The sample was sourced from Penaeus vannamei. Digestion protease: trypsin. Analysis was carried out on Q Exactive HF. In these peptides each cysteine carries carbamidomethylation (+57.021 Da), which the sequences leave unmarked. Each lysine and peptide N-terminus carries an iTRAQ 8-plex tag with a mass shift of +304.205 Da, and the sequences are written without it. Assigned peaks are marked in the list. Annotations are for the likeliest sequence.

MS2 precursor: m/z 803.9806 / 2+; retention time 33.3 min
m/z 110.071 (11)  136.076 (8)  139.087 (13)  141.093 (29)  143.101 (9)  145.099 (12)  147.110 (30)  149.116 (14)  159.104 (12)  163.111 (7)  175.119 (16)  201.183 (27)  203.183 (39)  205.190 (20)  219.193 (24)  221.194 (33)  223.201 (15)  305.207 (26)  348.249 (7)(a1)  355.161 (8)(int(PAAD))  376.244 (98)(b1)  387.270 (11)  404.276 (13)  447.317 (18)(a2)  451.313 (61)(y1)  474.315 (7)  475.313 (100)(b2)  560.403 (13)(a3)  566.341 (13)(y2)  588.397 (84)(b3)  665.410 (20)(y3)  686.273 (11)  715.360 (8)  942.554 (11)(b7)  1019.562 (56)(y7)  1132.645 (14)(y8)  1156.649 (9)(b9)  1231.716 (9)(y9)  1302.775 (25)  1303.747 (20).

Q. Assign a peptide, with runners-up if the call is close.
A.
1. AVLPAADVDK 99%

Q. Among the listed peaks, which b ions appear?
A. b1, b2, b3, b7 and b9.

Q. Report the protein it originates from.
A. Protein containing Polysaccharide lyase family 8, central (C7M84_023749, A0A3R7QLT7), residues 608 to 617.

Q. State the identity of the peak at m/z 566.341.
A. m/z 566.341: y2, the last 2 residues (DK), charge 1+.